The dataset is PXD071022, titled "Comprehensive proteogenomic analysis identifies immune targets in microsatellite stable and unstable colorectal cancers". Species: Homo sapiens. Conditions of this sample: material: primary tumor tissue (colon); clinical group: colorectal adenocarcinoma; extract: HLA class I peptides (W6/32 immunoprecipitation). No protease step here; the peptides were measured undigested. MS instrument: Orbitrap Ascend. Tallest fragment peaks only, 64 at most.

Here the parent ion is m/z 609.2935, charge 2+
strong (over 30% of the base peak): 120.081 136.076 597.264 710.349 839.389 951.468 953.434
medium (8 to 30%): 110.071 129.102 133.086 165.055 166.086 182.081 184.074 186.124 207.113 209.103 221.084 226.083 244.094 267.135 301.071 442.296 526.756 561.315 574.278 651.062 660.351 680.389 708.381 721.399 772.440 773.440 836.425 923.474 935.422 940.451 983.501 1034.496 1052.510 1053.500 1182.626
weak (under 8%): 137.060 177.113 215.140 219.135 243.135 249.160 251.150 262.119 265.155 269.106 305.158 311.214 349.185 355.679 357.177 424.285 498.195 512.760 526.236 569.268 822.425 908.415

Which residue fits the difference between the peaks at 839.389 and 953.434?
A gap of 114.045 fits asparagine (N), residue mass 114.043.

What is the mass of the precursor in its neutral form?
1216.572 Da; that is (m/z − 1.00728) times 2.

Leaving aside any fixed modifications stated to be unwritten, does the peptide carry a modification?
None to report.

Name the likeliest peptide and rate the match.
AHSSDVLENVF
Certainty: 0.99

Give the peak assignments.
y1 +F at 166.09; y2 +V at 265.16; b2 +AH at 209.10; b5 +SSD at 498.20; b6 +V at 597.26; b7 +L at 710.35; b7(2+) at 355.68; b8 +E at 839.39; b9 +N at 953.43; b10 +V at 1052.51; b10(2+) at 526.76; b9-H2O at 935.42; b10-H2O at 1034.50; a6 at 569.27; int LE-CO at 215.14; int EN-H2O at 226.08; int LE at 243.14; int EN at 244.09; int LEN at 357.18; imm H at 110.07; imm F at 120.08
Probable co-eluting peptide: YRLQFNETF (2+, m/z 609.30): y2 at 267.14; b4 at 561.32; b5 at 708.38; b6 at 822.43; b7 at 951.47